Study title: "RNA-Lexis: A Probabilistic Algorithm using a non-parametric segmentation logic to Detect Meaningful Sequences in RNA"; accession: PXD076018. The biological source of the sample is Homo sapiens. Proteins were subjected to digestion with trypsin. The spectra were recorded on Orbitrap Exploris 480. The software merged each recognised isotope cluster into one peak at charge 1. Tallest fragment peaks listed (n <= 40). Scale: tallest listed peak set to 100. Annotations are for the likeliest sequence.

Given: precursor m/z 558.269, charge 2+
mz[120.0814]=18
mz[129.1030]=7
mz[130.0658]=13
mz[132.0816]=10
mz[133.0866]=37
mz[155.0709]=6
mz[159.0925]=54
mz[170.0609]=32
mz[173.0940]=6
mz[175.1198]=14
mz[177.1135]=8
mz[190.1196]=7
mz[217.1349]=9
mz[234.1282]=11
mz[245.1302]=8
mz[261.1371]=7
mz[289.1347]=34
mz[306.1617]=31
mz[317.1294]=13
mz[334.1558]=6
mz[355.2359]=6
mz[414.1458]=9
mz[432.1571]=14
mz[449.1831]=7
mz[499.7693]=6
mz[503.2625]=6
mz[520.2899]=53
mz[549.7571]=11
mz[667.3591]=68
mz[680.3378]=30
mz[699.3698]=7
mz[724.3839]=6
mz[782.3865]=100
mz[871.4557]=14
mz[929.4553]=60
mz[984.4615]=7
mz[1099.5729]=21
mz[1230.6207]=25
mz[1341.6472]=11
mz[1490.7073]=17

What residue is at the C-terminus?
R, that is, arginine.

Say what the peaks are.
m/z 175.1198: y1
m/z 520.2899: y4
m/z 667.3591: y5
m/z 782.3865: y6
m/z 929.4553: y7
m/z 334.1558: b2
m/z 449.1831: b3
m/z 503.2625: y4-NH3
m/z 306.1617: a2
m/z 549.7571: prec-NH3++
m/z 217.1349: internal FP-CO
m/z 245.1302: internal FP
m/z 120.0814: Imm-F
m/z 159.0925: Imm-W

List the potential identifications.
WFDFPFTR
Assignment confidence: 99%
Could also be: -

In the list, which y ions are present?
y1, y4, y5, y6 and y7.

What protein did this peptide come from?
E3 ubiquitin-protein ligase UBR4 (UBR4, Q5T4S7), residues 2384 to 2391.

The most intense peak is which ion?
The peak at m/z 782.3865 is y6: the last 6 residues (DFPFTR), charge 1+.